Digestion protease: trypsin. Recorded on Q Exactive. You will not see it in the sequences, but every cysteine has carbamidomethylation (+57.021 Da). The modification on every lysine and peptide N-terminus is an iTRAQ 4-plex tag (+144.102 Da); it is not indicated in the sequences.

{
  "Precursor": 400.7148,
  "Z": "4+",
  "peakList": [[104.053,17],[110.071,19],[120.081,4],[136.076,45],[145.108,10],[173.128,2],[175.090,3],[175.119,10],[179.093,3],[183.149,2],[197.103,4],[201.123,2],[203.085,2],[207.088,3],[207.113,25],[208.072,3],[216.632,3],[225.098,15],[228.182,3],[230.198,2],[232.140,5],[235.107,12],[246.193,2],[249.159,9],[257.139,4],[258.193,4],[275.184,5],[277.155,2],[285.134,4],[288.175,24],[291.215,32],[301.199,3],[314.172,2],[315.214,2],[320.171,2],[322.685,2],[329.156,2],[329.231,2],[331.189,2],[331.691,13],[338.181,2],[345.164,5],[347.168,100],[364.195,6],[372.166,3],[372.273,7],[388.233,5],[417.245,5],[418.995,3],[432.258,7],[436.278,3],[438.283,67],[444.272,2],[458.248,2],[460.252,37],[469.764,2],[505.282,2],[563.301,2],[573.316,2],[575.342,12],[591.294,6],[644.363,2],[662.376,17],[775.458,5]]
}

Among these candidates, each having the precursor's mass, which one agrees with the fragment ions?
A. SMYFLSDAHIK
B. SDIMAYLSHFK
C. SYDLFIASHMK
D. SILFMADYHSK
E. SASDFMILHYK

B: SDIMAYLSHFK.

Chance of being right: 0.99
Fragment ions: 291.215 y1, 438.283 y2, 575.342 y3, 288.175 y3++, 662.376 y4, 331.691 y4++, 775.458 y5, 388.233 y5++, 469.764 y6++, 505.282 y7++, 232.140 b1, 347.168 b2, 460.252 b3, 591.294 b4, 644.363 y4-H2O, 322.685 y4-H2O++, 329.156 b2-H2O, 432.258 a3, 563.301 a4, 173.128 internal LS-CO, 175.090 internal MA-CO, 197.103 internal SH-CO, 201.123 internal LS, 203.085 internal MA, 207.088 internal SH-H2O, 207.113 internal AY-CO, 225.098 internal SH, 235.107 internal AY, 249.159 internal YL-CO, 257.139 internal HF-CO, 277.155 internal YL, 285.134 internal HF, 320.171 internal LSH-H2O, 338.181 internal LSH, 372.166 internal SHF, 104.053 immonium M, 110.071 immonium H, 120.081 immonium F, 136.076 immonium Y, 145.108 tag ion